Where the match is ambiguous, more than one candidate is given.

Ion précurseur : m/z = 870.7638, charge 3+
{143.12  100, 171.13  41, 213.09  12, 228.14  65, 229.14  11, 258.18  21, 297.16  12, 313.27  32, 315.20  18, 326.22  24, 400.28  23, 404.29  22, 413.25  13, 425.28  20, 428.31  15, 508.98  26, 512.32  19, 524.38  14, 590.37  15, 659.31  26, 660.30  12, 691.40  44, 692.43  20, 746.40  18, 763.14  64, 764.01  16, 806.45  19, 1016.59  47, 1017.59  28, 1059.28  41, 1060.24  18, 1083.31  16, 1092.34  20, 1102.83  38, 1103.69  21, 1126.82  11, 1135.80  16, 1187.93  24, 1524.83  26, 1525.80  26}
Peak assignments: 404.29 = y3; 590.37 = y5; 691.40 = y6; 806.45 = y7; 1016.59 = y9; 508.98 = y9^2; 1092.34 = y19^2; 1135.80 = y20^2; 171.13 = b2; 228.14 = b3; 428.31 = b5; 258.18 = y2-H2O; 143.12 = a2; 313.27 = a4; 400.28 = a5; 692.43 = y6 13C; 1017.59 = y9 13C
Best candidate: GLGLSPDLVVCRCS(ph)NPLDTSVKEK (moderate); else GLGLS(ph)PDLVVCRCSNPLDTSVKEK (very low)

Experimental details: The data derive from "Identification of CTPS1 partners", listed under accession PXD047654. Organism: Homo sapiens. The study asks which proteins associate with the CTP synthetase CTPS1. GFP-tagged CTPS1 or GFP alone was stably expressed in CTPS1-knockout HEK293T cells and pulled down with anti-GFP beads for interactor identification by LC-MS/MS, with four independent samples per bait. Sample conditions: strain: HEK293T; material: cells; extract: GFP-Trap immunoprecipitate, on-bead tryptic digest. Protease: trypsin. How were the spectra acquired? On Orbitrap Fusion, using HCD. Fragment tolerance: 0.5 m/z.